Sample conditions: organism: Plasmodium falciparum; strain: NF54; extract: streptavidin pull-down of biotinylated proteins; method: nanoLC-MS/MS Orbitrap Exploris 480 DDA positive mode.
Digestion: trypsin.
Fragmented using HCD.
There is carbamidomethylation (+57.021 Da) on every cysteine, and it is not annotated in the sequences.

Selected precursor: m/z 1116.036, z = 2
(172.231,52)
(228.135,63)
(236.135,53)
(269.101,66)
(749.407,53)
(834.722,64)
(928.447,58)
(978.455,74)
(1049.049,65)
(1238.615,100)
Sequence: NLSEFSDTVFIEIDSNCIK
Confidence: 60%
Peaks accounted for:
978.455  y8
1238.615  y10
228.135  b2